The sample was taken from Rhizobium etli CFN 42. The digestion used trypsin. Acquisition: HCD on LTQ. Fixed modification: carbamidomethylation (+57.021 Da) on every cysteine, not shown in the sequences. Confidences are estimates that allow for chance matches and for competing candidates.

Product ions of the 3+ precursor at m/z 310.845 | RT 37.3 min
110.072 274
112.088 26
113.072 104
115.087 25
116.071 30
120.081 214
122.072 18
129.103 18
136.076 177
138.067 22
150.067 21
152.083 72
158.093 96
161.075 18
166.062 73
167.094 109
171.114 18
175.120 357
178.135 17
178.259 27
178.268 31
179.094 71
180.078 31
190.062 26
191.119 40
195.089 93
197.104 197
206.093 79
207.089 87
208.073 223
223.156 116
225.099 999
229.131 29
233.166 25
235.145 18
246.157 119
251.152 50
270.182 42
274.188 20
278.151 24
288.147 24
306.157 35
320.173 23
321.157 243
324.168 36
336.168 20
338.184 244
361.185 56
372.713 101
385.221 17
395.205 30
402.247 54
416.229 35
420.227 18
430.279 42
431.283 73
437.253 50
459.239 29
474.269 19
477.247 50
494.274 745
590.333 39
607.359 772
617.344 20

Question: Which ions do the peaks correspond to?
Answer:
110.07  immonium H
112.09  immonium R-NH3
136.08  immonium Y
158.09  y1-NH3
171.11  internal IG
175.12  y1
197.10  internal SH-CO
207.09  internal SH-H2O
223.16  internal HI-CO
225.10  internal SH
251.15  internal HI
270.18  internal IGV
306.16  b3-H2O
320.17  y2-H2O
321.16  y2-NH3
324.17  b3
338.18  y2
372.71  y6 2+
395.21  internal SHIG
416.23  y7 2+
420.23  y3-NH3
437.25  b4
477.25  y4-NH3
494.27  b5
590.33  y5-NH3
607.36  y5

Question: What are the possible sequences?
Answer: VSHIGVYR (prob. 99%)

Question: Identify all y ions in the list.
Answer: y1, y2, y5, y6 and y7.

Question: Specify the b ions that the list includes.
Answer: b3, b4 and b5.

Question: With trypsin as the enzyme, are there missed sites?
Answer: Zero missed sites.

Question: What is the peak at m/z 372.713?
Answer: It is y6 2+ at m/z 372.713: the last 6 residues (HIGVYR), charge 2+.